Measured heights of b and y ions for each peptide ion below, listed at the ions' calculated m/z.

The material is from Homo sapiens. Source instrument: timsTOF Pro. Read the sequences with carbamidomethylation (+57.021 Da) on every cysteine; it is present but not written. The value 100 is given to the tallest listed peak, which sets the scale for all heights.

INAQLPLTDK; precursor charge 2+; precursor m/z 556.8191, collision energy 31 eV
'299.17': 86 b3;
'427.23': 51 b4;
'476.27': 52 y4;
'573.32': 89 y5;
'686.41': 53 y6;
'814.47': 38 y7;
'885.50': 100 y8;
'999.55': 47 y9

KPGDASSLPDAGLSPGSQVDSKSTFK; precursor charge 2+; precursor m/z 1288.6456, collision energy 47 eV
'697.39': 67 y6;
'853.44': 15 b9;
'1280.65': 100 y12;
'1296.64': 36 b14;
'1537.79': 78 y15

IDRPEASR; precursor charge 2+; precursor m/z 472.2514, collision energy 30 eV
'333.19': 44 y3;
'385.22': 49 b3;
'462.23': 57 y4;
'559.28': 100 y5;
'611.31': 72 b5;
'682.35': 28 b6;
'769.38': 43 b7;
'830.41': 66 y7

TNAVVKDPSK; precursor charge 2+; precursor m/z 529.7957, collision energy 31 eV
'287.14': 98 b3;
'331.20': 76 y3;
'386.20': 100 b4;
'446.22': 16 y4;
'485.27': 93 b5;
'574.32': 55 y5;
'673.39': 78 y6;
'728.39': 84 b7;
'772.46': 67 y7;
'843.49': 58 y8